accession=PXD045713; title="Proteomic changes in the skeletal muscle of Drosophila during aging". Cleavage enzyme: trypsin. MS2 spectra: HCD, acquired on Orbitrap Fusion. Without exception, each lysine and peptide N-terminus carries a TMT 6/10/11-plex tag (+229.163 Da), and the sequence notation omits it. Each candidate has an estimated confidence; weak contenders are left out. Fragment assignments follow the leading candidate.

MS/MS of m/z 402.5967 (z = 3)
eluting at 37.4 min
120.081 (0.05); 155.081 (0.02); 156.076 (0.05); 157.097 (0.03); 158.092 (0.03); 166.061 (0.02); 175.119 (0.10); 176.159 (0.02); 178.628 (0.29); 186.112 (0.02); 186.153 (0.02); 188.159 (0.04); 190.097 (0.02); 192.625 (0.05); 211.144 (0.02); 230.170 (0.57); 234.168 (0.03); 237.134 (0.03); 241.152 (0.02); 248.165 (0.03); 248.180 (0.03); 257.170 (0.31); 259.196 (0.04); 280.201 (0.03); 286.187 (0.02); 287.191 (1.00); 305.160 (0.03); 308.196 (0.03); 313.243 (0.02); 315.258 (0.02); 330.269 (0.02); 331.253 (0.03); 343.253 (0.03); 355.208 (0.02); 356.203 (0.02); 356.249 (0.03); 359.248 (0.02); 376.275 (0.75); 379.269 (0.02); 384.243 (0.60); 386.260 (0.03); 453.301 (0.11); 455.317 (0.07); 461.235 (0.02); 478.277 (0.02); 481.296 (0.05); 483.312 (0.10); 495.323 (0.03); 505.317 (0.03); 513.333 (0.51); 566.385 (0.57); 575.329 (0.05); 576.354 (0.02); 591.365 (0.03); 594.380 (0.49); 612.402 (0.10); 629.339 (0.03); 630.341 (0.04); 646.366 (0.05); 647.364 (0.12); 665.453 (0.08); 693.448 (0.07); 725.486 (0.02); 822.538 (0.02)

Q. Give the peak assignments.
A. 211.144 int PL | 230.170 cleaved tag | 237.134 int VH | 257.170 y2^2 | 259.196 a1 | 287.191 b1 | 308.196 int PPL | 356.249 a2 | 359.248 y1-17 | 376.275 y1 | 384.243 b2 | 453.301 a3 | 481.296 b3 | 495.323 y2-18 | 513.333 y2 | 566.385 a4 | 594.380 b4 | 612.402 y3 | 665.453 a5 | 693.448 b5 | 725.486 y4 | 822.538 y5

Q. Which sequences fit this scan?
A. GPPLVHK, confident, 99%